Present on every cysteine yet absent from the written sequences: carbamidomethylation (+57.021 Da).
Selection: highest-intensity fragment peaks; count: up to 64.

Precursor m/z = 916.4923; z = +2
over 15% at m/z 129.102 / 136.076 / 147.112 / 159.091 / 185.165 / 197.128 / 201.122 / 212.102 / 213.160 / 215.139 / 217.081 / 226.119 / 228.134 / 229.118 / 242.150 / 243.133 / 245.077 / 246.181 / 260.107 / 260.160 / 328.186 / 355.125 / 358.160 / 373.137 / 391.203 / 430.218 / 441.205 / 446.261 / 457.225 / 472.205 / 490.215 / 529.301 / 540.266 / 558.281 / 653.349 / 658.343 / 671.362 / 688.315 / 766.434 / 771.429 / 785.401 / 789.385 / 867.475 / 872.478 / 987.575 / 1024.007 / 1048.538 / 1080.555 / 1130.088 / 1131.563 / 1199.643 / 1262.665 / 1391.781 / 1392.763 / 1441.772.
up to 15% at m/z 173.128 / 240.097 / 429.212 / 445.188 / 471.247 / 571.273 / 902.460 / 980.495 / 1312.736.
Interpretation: VLDELTLTKADLEMQI
Est. probability: 99%
Elemental formula: C80H138N18O28S | Calculated monoisotopic mass: 1830.9649 Da | Precursor mass error: +2.8 ppm | Matched intensity: 38% | Bonds covered: 10 of 15 | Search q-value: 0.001 | Source protein: Keratin, type I cytoskeletal 10 (KRT10, P13645) | Species: Homo sapiens | Peptide ends: one end was not made by the enzyme
What each peak is: [(185.165, "a2"), (213.160, "b2"), (242.150, "y2-18"), (243.133, "y2-17"), (260.160, "y2"), (328.186, "b3"), (358.160, "internal LDE"), (391.203, "y3"), (457.225, "b4"), (471.247, "internal LDEL"), (653.349, "b6-18"), (671.362, "b6"), (766.434, "b7-18"), (867.475, "b8-18"), (1048.538, "y9"), (1199.643, "b11"), (1262.665, "y11"), (1312.736, "b12"), (1441.772, "b13")]

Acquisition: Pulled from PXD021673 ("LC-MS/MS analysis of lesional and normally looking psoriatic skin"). Organism of origin: Homo sapiens. Proteolytic enzyme: trypsin. Acquisition: HCD on Q Exactive.